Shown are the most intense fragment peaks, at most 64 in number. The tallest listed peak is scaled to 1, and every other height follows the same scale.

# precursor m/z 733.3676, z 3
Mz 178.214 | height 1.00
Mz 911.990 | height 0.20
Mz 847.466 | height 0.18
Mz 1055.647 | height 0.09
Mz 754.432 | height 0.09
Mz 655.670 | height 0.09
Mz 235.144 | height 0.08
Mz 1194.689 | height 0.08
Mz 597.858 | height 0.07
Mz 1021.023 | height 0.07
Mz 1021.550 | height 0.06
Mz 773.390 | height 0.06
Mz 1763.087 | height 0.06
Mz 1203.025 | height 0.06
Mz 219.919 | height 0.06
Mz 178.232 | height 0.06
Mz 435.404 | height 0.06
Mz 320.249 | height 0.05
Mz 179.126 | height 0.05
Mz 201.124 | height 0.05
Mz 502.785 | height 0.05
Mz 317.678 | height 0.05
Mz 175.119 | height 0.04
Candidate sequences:
1. ASGC(cam)EGEDVVTLLK(gg)EAIHR (90%)
Molecular formula: C91H152N28O33S
Calculated mass: 2197.0797 Da
Intensity explained: 24%
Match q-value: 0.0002
From protein: Hexokinase-2 (HK2, P52789)
Organism: Homo sapiens
Precursor neutral mass: 2197.081 Da
Matched peaks: 175.12 (y_1+ +R); 1194.69 (y_9+); 597.86 (y_9++); 754.43 (y_12++ +DVV); 847.47 (y_14++ +GE); 911.99 (y_15++ +E)

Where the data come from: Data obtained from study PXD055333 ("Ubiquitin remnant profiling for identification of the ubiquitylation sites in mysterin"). This sample is of Homo sapiens origin. HEK293T lysates trypsin-digested; K-ε-GG ubiquitin remnant peptides enriched (PTMScan kit); EASY-nLC 1200 C18 120-min gradient; Orbitrap Fusion Lumos DDA, HCD 30%. Experimental condition: strain: HEK293T; material: cells; genotype: mysterin ATPase mutant (K2426A/K2775A) overexpression; extract: K-ε-GG ubiquitin remnant peptide enrichment. Digestion: trypsin. The measurements used Orbitrap Fusion Lumos as the mass spectrometer and HCD for fragmentation.